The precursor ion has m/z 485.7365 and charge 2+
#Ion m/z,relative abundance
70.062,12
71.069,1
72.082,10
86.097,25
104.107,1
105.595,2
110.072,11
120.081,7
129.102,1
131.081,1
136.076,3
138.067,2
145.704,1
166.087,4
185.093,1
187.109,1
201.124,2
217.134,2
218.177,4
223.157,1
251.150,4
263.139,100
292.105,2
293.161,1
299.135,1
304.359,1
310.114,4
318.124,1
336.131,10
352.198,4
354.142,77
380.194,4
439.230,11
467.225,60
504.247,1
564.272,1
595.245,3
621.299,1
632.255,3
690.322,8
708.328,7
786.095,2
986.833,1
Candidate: DTHIPGSPF
Conf.: 99%
Backbone bonds with an ion: 6 of 8
Source protein: Filamin-A (FLNA, P21333)
Taxon: Homo sapiens
Order not shown by the fragments: D1-H3
Ions assigned:
m/z 86.097: Imm-L/I
m/z 110.072: Imm-H
m/z 120.081: Imm-F
m/z 166.087: y1
m/z 185.093: int SP
m/z 223.157: int HI-CO
m/z 251.150: int HI
m/z 263.139: y2
m/z 336.131: b3-H2O
m/z 352.198: int THI
m/z 354.142: b3
m/z 439.230: a4
m/z 467.225: b4
m/z 504.247: y5
m/z 564.272: b5
m/z 621.299: b6
m/z 690.322: b7-H2O
m/z 708.328: b7

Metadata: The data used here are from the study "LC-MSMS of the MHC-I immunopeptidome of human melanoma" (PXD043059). The analysed material came from Homo sapiens. Sample conditions: extract: MHC class I immunoprecipitated peptides. The spectra come from peptides that were not subjected to protease digestion. The data come from orbitrap.